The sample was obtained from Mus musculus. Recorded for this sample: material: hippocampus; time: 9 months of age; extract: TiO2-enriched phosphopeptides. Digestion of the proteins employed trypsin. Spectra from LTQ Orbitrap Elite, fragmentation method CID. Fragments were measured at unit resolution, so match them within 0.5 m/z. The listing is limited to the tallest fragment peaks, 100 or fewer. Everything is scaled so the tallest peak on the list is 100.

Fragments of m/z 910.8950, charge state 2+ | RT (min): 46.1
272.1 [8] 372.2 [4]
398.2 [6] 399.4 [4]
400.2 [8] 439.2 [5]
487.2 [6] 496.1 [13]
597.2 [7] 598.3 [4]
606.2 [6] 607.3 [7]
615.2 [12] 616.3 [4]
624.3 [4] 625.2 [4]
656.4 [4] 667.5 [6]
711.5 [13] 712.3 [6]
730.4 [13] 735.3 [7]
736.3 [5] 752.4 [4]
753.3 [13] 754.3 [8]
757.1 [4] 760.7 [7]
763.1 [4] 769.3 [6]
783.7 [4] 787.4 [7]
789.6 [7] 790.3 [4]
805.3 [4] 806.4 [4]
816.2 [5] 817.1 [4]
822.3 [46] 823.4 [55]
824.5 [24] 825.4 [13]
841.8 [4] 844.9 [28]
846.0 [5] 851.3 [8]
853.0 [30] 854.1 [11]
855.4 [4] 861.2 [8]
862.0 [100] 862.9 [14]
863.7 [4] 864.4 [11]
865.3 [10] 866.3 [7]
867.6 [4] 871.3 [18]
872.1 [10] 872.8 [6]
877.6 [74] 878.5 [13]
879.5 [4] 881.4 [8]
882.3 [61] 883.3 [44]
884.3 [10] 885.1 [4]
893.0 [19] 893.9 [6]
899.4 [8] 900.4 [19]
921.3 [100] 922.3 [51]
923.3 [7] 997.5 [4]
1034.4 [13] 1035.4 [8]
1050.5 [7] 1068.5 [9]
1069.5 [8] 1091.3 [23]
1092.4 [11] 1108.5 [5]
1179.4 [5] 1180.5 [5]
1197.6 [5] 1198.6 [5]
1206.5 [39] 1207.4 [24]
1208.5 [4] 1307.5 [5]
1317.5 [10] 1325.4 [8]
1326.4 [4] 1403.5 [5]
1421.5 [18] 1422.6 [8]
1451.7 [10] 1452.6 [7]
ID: GDQVSQNGLPAEQGS(ph)PR isolated at M+1 (prob. 0.90) / T(ph)S(ph)FQEFLRRPDHK (prob. 0.05)
The fragments do not clearly separate these candidates.
Monoisotopic mass: 1818.7898 Da; Cleavages seen: 11 of 16; Order not fixed by the main ion series: G1-V4, P10-A11, P16-R17
Peak labels (first sequence):
272.1 y2
439.2 y3
496.1 y4
624.3 y5
753.3 y6
921.3 y8
1034.4 y9
1091.3 y10
400.2 b4
487.2 b5
615.2 b6
899.4 b9
398.2 y4-H3PO4
606.2 y5-H2O
823.4 y8-H3PO4
1403.5 y13-NH3
711.5 y14-H3PO4++
597.2 b6-H2O
769.3 b8-NH3
1179.4 b12-NH3
1307.5 b13-NH3
372.2 a4
871.3 a9
882.3 y16++ or b9-NH3
861.2 precursor-H3PO4++
616.3 b6 13C
754.3 y6 13C
922.3 y8 13C
1035.4 y9 13C
1092.4 y10 13C